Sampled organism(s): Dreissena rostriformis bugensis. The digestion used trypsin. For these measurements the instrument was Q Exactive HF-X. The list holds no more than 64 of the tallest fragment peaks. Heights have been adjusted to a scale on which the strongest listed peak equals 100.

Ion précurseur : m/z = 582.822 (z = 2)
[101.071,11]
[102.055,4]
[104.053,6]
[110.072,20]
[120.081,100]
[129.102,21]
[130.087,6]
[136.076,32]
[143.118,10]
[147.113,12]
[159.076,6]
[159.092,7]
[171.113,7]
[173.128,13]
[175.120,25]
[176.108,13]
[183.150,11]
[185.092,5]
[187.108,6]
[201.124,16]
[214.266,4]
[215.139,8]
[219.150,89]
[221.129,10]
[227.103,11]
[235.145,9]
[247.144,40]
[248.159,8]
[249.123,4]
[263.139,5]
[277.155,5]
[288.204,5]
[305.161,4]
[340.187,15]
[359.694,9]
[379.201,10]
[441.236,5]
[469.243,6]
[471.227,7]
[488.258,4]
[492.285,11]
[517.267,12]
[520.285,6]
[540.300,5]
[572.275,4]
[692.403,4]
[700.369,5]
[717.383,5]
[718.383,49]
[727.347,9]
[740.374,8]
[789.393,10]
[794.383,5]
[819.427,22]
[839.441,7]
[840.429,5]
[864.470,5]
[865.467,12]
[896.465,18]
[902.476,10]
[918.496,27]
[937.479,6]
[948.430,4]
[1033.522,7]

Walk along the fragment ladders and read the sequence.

Taking the precursor at m/z 582.822 with its charge of 2+, we get a neutral mass of 1163.629 Da.

y series (read from the C-terminus; start 19.018, water plus a proton):
y1 147.113: +128.095 = K
y2 248.159: +101.046 = T
y3 379.201: +131.042 = M
y4 492.285: +113.084 = L/I
y6 718.383: +226.098 = a gap (could be E + P, in either order)
y7 819.427: +101.044 = T
y8 918.496: +99.069 = V
From the last y ion up to MH+: 246.14 = a gap (could be F + V, in either order)

That gives <gap 246.14>VT<gap 226.098>LMTK; these steps do not settle the rest. L stands for leucine or isoleucine, which have the same mass.

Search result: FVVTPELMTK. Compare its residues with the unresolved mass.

246.14 = FV (calculated 246.137)
226.098 = PE (calculated 226.095)
Calculated mass 1163.626 Da; observed 1163.629 Da.

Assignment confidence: 0.99
What each peak is: E immonium 102.055; M immonium 104.053; F immonium 120.081; y1-H2O 129.102; y1-NH3 130.087; y1 147.113; int. VT-CO 173.128; int. VT 201.124; a2 219.150; int. PE 227.103; b2 247.144; y2 248.159; int. PEL 340.187; y6 2+ 359.694; y3 379.201; int. TPEL 441.236; int. PELM 471.227; y4 492.285; int. PELMT 572.275; y6-H2O 700.369; y6 718.383; y7 819.427; y8 918.496